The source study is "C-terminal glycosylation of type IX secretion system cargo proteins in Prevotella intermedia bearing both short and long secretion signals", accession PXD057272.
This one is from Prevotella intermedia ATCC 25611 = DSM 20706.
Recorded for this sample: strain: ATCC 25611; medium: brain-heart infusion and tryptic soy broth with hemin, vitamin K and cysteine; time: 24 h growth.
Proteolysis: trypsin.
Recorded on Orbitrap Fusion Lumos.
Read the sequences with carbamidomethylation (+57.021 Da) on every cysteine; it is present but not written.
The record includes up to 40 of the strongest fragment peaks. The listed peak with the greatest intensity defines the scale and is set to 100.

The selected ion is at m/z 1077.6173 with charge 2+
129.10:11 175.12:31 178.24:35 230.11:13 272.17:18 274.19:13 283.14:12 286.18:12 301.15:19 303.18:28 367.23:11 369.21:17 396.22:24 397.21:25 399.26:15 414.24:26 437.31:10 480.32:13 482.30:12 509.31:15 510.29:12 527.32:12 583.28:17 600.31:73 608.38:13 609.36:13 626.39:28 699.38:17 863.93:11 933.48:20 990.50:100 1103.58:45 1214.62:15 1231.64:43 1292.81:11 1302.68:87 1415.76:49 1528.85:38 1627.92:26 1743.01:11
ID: QTALIVLLAQIGSFVPAEGAR (confidence 99%)
Molecular formula: C98H164N26O28; Monoisotopic mass: 2153.2208 Da; Mass error: -0.4 ppm; Explained intensity: 83%; Backbone bonds with an ion: 15 of 20; Taxon: Prevotella intermedia; Measured neutral mass: 2153.220 Da; Order not shown by the fragments: Q1-T2, S13-F14, P16-E18, G19-A20
Annotation: 175.12 y1+, 303.18 y3+, 600.31 y6+, 699.38 y7+, 933.48 y9+, 990.50 y10+, 1103.58 y11+, 1231.64 y12+, 1302.68 y13+, 1415.76 y14+, 1528.85 y15+, 1627.92 y16+, 230.11 b2+, 301.15 b3+, 414.24 b4+, 527.32 b5+, 626.39 b6+, 583.28 y6-NH3+, 1214.62 y12-NH3+, 283.14 b3-H2O+, 396.22 b4-H2O+, 397.21 b4-NH3+, 509.31 b5-H2O+, 510.29 b5-NH3+, 608.38 b6-H2O+, 609.36 b6-NH3+, 286.18 internal TAL, 399.26 internal TALI